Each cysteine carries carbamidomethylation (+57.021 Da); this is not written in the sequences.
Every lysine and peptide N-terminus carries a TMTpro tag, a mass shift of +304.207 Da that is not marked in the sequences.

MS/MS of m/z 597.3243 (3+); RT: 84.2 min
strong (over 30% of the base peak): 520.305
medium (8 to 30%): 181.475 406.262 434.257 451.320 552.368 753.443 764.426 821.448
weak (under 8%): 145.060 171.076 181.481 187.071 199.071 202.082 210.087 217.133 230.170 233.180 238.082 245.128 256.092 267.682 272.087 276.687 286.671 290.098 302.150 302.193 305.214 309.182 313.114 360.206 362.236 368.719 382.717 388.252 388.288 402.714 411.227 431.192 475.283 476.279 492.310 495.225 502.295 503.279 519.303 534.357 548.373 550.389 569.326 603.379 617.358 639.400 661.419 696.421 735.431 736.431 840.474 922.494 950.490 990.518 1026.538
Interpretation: TNPFGESGGSTK
Est. probability: 0.99
PTMs: only the fixed ones
Molecular formula: C65[13C]14H126N16[15N]4O26
Theoretical neutral mass: 1788.9503 Da
Precursor mass error: +0.4 ppm
Cleavages seen: 11 of 11
Precursor neutral mass: 1788.951 Da
Peak identities: 520.305 = b2, 451.320 = y1, 552.368 = y2, 764.426 = b4, 821.448 = b5, 406.262 = b1, 753.443 = y5, 736.431 = a4, 696.421 = y4, 639.400 = y3, 217.133 = int. PF-CO, 305.214 = cleaved tag, 840.474 = y6, 502.295 = b2-H2O, 492.310 = a2, 950.490 = b6, 187.071 = int. GE, 202.082 = int. SGG, 617.358 = b3, 1026.538 = y8, 145.060 = int. SG, 302.150 = int. PFG, 267.682 = y2-H2O++, 735.431 = y5-H2O, 431.192 = int. PFGE, 245.128 = int. PF, 534.357 = y2-H2O, 922.494 = a6, 503.279 = b2-NH3, 276.687 = y2++

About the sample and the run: The study covers Homo sapiens and Mus musculus. Enzyme used for proteolysis: trypsin. The spectra come from Orbitrap Eclipse, and fragmentation was by HCD.